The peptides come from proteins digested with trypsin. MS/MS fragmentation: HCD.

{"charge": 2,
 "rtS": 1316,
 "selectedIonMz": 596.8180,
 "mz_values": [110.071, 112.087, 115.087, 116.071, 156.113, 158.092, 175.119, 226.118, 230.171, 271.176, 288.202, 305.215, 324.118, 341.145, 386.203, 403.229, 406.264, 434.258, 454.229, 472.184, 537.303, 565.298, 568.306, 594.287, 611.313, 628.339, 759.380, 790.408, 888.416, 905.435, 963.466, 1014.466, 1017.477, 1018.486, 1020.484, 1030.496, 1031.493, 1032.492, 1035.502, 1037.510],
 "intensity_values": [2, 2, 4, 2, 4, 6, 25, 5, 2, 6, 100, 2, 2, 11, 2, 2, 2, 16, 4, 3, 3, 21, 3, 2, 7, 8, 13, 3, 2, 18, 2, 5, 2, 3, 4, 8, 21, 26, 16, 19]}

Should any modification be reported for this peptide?
Yes, a TMTpro tag on the N-terminus.

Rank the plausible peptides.
- (tmtpro)-EMPQDLR, 99%

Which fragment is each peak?
112.09 imm R-NH3; 158.09 y1-NH3; 175.12 y1; 226.12 int. PQ; 271.18 y2-NH3; 288.20 y2; 305.22 tag ion; 341.15 int. PQD; 386.20 y3-NH3; 403.23 y3; 406.26 a1; 434.26 b1; 454.23 int. PQDL; 472.18 int. MPQD; 537.30 a2; 565.30 b2; 611.31 y5-NH3; 628.34 y5; 759.38 y6; 790.41 b4; 888.42 b5-NH3; 905.44 b5

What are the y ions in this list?
y1, y2, y3, y5 and y6.

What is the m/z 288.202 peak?
The m/z 288.202 peak is y2, meaning the last 2 residues (LR), charge 1+.